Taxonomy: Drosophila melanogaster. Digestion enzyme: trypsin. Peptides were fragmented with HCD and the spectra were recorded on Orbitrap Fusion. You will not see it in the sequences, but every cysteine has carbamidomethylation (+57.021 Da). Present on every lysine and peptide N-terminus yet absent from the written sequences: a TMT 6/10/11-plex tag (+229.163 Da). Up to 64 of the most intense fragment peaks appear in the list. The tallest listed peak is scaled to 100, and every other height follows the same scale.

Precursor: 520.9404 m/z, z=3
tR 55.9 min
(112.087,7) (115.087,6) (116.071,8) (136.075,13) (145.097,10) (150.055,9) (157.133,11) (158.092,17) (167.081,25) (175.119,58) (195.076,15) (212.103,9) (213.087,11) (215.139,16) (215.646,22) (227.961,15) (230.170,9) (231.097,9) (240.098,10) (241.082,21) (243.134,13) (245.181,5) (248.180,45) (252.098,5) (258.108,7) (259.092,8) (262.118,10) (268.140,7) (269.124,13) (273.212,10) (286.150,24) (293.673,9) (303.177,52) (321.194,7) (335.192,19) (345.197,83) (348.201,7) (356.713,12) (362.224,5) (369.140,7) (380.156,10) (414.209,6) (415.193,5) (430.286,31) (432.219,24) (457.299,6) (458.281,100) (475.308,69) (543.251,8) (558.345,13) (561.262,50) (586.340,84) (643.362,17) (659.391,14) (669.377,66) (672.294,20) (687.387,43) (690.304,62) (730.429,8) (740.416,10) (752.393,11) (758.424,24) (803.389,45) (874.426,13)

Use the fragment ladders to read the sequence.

Charge 3+ and m/z 520.9404 put the neutral mass of the precursor at 1559.799 Da.

For the y series, read from the C-terminus and start from water plus a proton (19.018):
y1 175.119: +156.101 = R
y2 303.177: +128.058 = Q
y3 432.219: +129.042 = E
y4 561.262: +129.043 = E
y5 690.304: +129.042 = E
y6 803.389: +113.085 = L/I
y7 874.426: +71.037 = A
MH+ exceeds the last y ion by 686.38, corresponding to a stretch that the mass alone does not identify

b series, read from the N-terminus, starting from a proton (1.007):
b1 345.197: +344.190 = D with the terminal +229.16
b2 458.281: +113.084 = L/I
b3 586.340: +128.059 = Q
b4 687.387: +101.047 = T
b5 758.424: +71.037 = A

The matching peptide is DIQTALEEEQR; 1559.799 Da is its calculated mass. The ladders do not distinguish L from I.

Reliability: 99%
Assigned peaks: 112.087 (Imm-R-17), 158.092 (y1-17), 175.119 (y1), 215.139 (int LE-28), 230.170 (tag ion), 231.097 (int EE-28), 240.098 (int EQ-18), 241.082 (int EE-18), 243.134 (int LE), 258.108 (int EQ), 259.092 (int EE), 286.150 (y2-17), 303.177 (y2), 345.197 (b1), 414.209 (y3-18), 415.193 (y3-17), 430.286 (a2), 432.219 (y3), 458.281 (b2), 543.251 (y4-18), 558.345 (a3), 561.262 (y4), 586.340 (b3), 659.391 (a4), 669.377 (b4-18), 672.294 (y5-18), 687.387 (b4), 690.304 (y5), 730.429 (a5), 740.416 (b5-18), 758.424 (b5), 803.389 (y6), 874.426 (y7)